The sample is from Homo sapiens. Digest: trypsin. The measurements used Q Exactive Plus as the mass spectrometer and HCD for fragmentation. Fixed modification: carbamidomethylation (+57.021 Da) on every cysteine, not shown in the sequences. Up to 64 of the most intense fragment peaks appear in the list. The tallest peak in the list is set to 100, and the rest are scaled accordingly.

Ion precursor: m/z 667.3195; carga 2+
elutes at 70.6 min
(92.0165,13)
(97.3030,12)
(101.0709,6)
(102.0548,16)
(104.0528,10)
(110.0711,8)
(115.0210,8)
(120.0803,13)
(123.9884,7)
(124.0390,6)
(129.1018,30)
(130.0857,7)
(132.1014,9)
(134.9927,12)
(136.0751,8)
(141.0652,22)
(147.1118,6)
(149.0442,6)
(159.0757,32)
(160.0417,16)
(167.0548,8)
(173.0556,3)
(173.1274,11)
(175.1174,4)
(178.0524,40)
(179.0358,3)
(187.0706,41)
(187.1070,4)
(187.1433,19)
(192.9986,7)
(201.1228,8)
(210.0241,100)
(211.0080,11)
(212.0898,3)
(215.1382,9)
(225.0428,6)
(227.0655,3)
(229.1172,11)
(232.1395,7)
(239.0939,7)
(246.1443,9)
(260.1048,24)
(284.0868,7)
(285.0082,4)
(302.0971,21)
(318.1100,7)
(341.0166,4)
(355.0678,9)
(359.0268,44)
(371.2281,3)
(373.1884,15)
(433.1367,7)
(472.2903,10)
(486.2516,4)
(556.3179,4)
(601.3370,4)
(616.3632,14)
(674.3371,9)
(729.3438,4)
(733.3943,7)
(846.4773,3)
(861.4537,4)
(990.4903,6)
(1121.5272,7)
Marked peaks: 102.0548: imm(E) | 104.0528: imm(M) | 132.1014: y1 | 159.0757: a2 | 187.0706: b2 | 229.1172: y2-NH3 | 246.1443: y2 | 284.0868: b3-H2O | 302.0971: b3 | 318.1100: internal-GEM | 371.2281: internal-KLE | 433.1367: internal-DGEM | 472.2903: internal-MVKL | 616.3632: y5 | 846.4773: y7
Top hit: GEDGEMVKLENL
Assignment confidence: 0.99
Molecular formula: C55H92N14O22S
Calculated monoisotopic mass: 1332.6231 Da
Bonds covered: 6 of 11
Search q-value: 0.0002
Protein: Caspase-14 (CASP14, P31944)
Taxon: Homo sapiens